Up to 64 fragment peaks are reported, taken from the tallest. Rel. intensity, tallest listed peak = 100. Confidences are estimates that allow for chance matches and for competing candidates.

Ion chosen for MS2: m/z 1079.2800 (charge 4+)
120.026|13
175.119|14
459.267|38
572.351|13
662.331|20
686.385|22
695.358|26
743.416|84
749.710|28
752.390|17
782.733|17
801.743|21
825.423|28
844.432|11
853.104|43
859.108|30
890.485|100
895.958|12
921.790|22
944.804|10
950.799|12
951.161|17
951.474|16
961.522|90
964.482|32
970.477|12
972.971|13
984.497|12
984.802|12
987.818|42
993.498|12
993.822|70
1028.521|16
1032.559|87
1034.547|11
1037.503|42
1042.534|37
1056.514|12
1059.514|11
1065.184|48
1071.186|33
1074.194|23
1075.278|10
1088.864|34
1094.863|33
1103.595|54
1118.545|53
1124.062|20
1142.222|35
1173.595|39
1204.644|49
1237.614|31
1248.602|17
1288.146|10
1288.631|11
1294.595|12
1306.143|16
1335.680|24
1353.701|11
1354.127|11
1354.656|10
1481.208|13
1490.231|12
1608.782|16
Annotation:
mz,ion
175.12,y1
459.27,y4
572.35,y5
686.39,y6
743.42,y7
890.49,y8
961.52,y9
1032.56,y10
1103.60,y11
1204.64,y12
1335.68,y13
1608.78,y16
752.39,b13^2
895.96,b15^2
964.48,b16^2
662.33,b17^3
1042.53,b18^2
695.36,b18^3
1124.06,b19^2
749.71,b19^3
1173.60,b20^2
782.73,b20^3
801.74,b21^3
1237.61,b22^2
825.42,b22^3
1288.15,b23^2
859.11,b23^3
921.79,b25^3
950.80,b26^3
1490.23,b27^2
993.82,b27^3
1037.50,b28^3
1071.19,b29^3
1094.86,b30^3
1118.55,b31^3
1142.22,b32^3
1481.21,b27-18^2
Best match: RATTMPLVFQSRDWTHGVYVGATMGSEMTAAAFGNIGQVR
Assignment confidence: 0.99
Modified residues: none | Formula: C188H293N55O56S3 | Theoretical neutral mass: 4313.0932 Da | Backbone bonds with an ion: 24 of 39 | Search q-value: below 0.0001 | Taxon: Akkermansia muciniphila | Neutral mass: 4313.091 Da

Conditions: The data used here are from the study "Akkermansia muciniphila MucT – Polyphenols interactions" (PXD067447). Species: Akkermansia muciniphila ATCC BAA-835. The sample: strain: MucT (ATCC BAA-835); material: cells; medium: basal medium; treatment: vehicle control; time: 12 h. Cleavage enzyme: trypsin. Spectra were recorded on Orbitrap Exploris 480 using HCD fragmentation.